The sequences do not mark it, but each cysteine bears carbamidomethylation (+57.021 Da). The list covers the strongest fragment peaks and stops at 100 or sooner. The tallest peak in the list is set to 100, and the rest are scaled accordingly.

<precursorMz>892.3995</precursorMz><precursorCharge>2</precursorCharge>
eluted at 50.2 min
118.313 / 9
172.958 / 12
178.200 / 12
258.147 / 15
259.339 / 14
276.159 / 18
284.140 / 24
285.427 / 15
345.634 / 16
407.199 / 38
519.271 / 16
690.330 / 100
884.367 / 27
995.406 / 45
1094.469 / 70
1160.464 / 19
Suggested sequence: GTCEQGPHQVPWMEK
Probability: 0.90
Molecular formula: C76H114N22O24S2
Monoisotopic mass: 1782.7818 Da
Mass error: +1.5 ppm
Share of listed intensity explained: 69%
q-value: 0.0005
Taxon: Homo sapiens
Neutral mass: 1782.784 Da
Matched peaks:
276.16: y2+ +EK
407.20: y3+ +M
690.33: y5+ +PW
995.41: b9+
1094.47: b10+ +V
258.15: y2-H2O+
284.14: int. PW

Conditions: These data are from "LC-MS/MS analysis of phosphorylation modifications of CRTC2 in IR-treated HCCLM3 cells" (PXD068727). Sampled organism(s): Homo sapiens. Experimental condition: strain: HCCLM3; material: cells; treatment: ionizing irradiation; extract: CRTC2 pull-down, tryptic digest. The proteins underwent trypsin digestion. Data were collected with HCD fragmentation on Orbitrap Eclipse.